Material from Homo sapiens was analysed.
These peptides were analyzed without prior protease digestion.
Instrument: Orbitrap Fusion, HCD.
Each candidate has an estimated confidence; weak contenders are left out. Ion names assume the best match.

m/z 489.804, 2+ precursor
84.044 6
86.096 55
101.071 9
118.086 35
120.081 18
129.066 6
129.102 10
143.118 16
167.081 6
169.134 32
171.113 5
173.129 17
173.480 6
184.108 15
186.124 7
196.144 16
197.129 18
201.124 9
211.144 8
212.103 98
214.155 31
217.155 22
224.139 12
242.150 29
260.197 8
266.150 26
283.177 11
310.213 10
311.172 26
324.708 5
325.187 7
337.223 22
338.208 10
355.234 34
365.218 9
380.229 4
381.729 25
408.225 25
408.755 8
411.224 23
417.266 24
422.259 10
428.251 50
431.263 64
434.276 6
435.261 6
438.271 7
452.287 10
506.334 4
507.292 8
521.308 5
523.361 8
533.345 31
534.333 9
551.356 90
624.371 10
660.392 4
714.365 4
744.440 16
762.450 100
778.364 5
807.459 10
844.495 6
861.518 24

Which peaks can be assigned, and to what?
84.044 -> immonium Q-NH3; 86.096 -> immonium L/I; 101.071 -> a1; 118.086 -> y1; 169.134 -> int PV-CO; 184.108 -> int PN-CO; 197.129 -> int PV; 211.144 -> int LP; 212.103 -> int PN; 214.155 -> a2; 217.155 -> y2; 224.139 -> b2-H2O; 242.150 -> b2; 310.213 -> int LPV; 311.172 -> int VPN; 337.223 -> b3-H2O; 338.208 -> b3-NH3; 355.234 -> b3; 408.225 -> int PVPN; 411.224 -> y4-NH3; 428.251 -> y4; 434.276 -> b4-H2O; 435.261 -> b4-NH3; 452.287 -> b4; 507.292 -> int PVPNV; 523.361 -> a5; 533.345 -> b5-H2O; 534.333 -> b5-NH3; 551.356 -> b5; 624.371 -> y6; 744.440 -> b7-H2O; 762.450 -> b7; 844.495 -> b8-NH3; 861.518 -> b8

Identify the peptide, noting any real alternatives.
QILPVPNVV (near certain, 99%)

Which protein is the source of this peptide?
Protein RCC2 (RCC2, Q9P258), residues 323 to 331.

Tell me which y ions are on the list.
y1, y2, y4 and y6.

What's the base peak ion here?
The ion b7 accounts for m/z 762.450: the first 7 residues (QILPVPN), charge 1+.

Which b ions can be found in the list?
b2, b3, b4, b5, b7 and b8.